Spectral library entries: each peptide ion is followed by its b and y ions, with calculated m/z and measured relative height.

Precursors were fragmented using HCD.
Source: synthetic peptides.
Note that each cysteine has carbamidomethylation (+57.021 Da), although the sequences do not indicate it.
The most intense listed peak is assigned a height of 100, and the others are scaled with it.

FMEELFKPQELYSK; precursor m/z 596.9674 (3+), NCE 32
(147.113, 39) y1
(234.145, 27) y2
(279.116, 18) b2
(432.727, 9) y7(2+)
(496.774, 17) y8(2+)
(510.292, 11) y4
(570.308, 14) y9(2+)
(626.850, 12) y10(2+)
(691.372, 33) y11(2+)
(755.893, 52) y12(2+)
(767.393, 8) y6
(821.413, 25) y13(2+)
(864.446, 100) y7
(992.541, 23) y8
(1139.609, 14) y9

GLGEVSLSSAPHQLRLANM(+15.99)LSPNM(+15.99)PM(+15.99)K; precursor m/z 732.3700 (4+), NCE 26
(147.113, 5) y1
(171.113, 42) b2
(228.134, 30) b3
(294.148, 4) y2
(357.177, 32) b4
(375.170, 3) y6(2+)
(391.201, 15) y3
(418.686, 2) y7(2+)
(456.245, 14) b5
(543.277, 4) b6
(555.282, 3) y14(3+)
(643.655, 4) y16(3+)
(656.361, 2) b7
(676.006, 15) y17(3+)
(697.827, 1) y12(2+)
(699.685, 4) y18(3+)
(726.716, 3) b21(3+)
(728.696, 8) y19(3+)
(749.332, 22) y6
(757.706, 31) y20(3+)
(775.878, 3) y13(2+)
(795.401, 27) y21(3+)
(797.081, 3) b23(3+)
(824.412, 100) y22(3+)
(830.425, 4) b9
(832.420, 4) y14(2+)
(836.364, 7) y7
(846.093, 1) b24(3+)
(857.434, 53) y23(3+)
(896.449, 6) y15(2+)
(900.449, 8) y24(3+)
(901.463, 7) b10
(919.456, 63) y25(3+)
(964.979, 3) y16(2+)
(989.512, 2) b19(2+)
(998.515, 2) b11
(1013.505, 39) y17(2+)
(1049.024, 9) y18(2+)
(1089.570, 1) b21(2+)
(1092.540, 10) y19(2+)
(1136.056, 18) y20(2+)
(1192.598, 3) y21(2+)
(1236.114, 4) y22(2+)

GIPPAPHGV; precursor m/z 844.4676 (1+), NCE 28
(268.166, 1) b3
(312.167, 3) y3
(409.219, 16) y4
(480.257, 2) y5
(533.308, 1) b6
(577.309, 6) y6
(670.367, 2) b7
(674.362, 100) y7
(727.389, 2) b8

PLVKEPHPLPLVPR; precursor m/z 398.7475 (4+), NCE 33
(136.589, 5) y2(2+)
(175.119, 64) y1
(186.124, 4) y3(2+)
(211.144, 42) b2
(272.172, 100) y2
(291.192, 8) y5(2+)
(310.213, 7) b3
(371.240, 32) y3
(401.235, 22) b7(2+)
(449.761, 14) b8(2+)
(484.324, 11) y4
(506.303, 45) b9(2+)
(581.377, 9) y5
(611.371, 5) b11(2+)
(801.462, 26) b7
(1011.599, 5) b9

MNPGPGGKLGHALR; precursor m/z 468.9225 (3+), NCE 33
(175.119, 14) y1
(246.091, 27) b2
(248.653, 4) y4(2+)
(277.164, 4) y5(2+)
(288.203, 3) y2
(333.706, 2) y6(2+)
(359.240, 10) y3
(397.753, 2) y7(2+)
(400.165, 1) b4
(426.264, 7) y8(2+)
(454.775, 15) y9(2+)
(496.299, 7) y4
(503.301, 97) y10(2+)
(531.812, 99) y11(2+)
(553.320, 32) y5
(580.338, 100) y12(2+)
(637.360, 4) y13(2+)
(666.405, 25) y6
(794.500, 4) y7
(851.521, 6) y8
(908.542, 10) y9
(1005.595, 5) y10
(1062.617, 5) y11

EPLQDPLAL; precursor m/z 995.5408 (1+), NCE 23
(203.139, 1) y2
(227.103, 1) b2
(316.223, 1) y3
(340.187, 1) b3
(413.276, 100) y4
(468.245, 17) b4
(528.303, 29) y5
(583.272, 78) b5
(656.361, 22) y6
(680.325, 4) b6
(769.445, 9) y7
(793.409, 35) b7
(864.446, 98) b8
(866.498, 5) y8

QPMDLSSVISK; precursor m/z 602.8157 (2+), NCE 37
(147.113, 41) y1
(226.119, 6) b2
(234.145, 100) y2
(347.229, 43) y3
(357.159, 2) b3
(446.297, 10) y4
(533.329, 17) y5
(538.786, 1) y10(2+)
(620.361, 52) y6
(733.445, 20) y7
(848.472, 22) y8
(979.513, 12) y9
(1058.519, 2) b10

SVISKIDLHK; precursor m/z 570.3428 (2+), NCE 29
(147.113, 22) y1
(187.108, 62) b2
(284.172, 19) y2
(300.192, 15) b3
(377.235, 6) y6(2+)
(387.224, 9) b4
(397.256, 29) y3
(420.751, 23) y7(2+)
(477.293, 88) y8(2+)
(497.290, 11) b9(2+)
(512.283, 17) y4
(515.319, 3) b5
(526.827, 8) y9(2+)
(625.367, 36) y5
(628.403, 8) b6
(743.430, 26) b7
(753.462, 23) y6
(840.494, 100) y7
(856.514, 15) b8
(953.578, 68) y8
(993.573, 17) b9

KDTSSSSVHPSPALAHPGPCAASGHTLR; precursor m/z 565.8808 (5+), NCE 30
(175.119, 9) y1
(244.129, 5) b2
(263.658, 11) y4(2+)
(288.203, 4) y2
(292.169, 6) y5(2+)
(335.685, 12) y6(2+)
(345.177, 2) b3
(357.178, 5) y10(3+)
(371.204, 3) y7(2+)
(389.251, 21) y3
(406.722, 2) y8(2+)
(408.536, 48) y12(3+)
(454.223, 4) y13(3+)
(465.220, 16) b9(2+)
(486.738, 6) y9(2+)
(526.310, 7) y4
(534.934, 6) b16(3+)
(535.264, 37) y10(2+)
(539.276, 2) y16(3+)
(557.262, 15) b11(2+)
(563.775, 20) y11(2+)
(571.627, 34) y17(3+)
(583.331, 19) y5
(586.292, 7) b18(3+)
(600.637, 4) y18(3+)
(605.789, 1) b12(2+)
(606.273, 2) b6
(612.301, 100) y12(2+)
(618.643, 2) b19(3+)
(632.988, 11) y19(3+)
(641.307, 10) b13(2+)
(670.363, 34) y6
(671.986, 7) b20(3+)
(678.674, 4) y20(3+)
(680.831, 5) y13(2+)
(693.305, 6) b7
(695.665, 5) b21(3+)
(697.849, 12) b14(2+)
(716.349, 7) y14(2+)
(719.344, 4) b22(3+)
(733.368, 25) b15(2+)
(741.400, 21) y7
(748.355, 1) b23(3+)
(769.719, 2) y23(3+)
(772.891, 6) y15(2+)
(792.373, 26) b8
(798.729, 11) y24(3+)
(801.897, 9) b16(2+)
(808.410, 7) y16(2+)
(812.437, 13) y8
(827.740, 13) y25(3+)
(856.936, 26) y17(2+)
(900.452, 10) y18(2+)
(929.432, 15) b9
(948.979, 13) y19(2+)
(972.468, 6) y9
(1017.508, 2) y20(2+)
(1069.521, 3) y10
(1113.517, 2) b11
(1126.542, 5) y11
(1223.595, 14) y12
(1360.654, 1) y13
(1465.728, 4) b15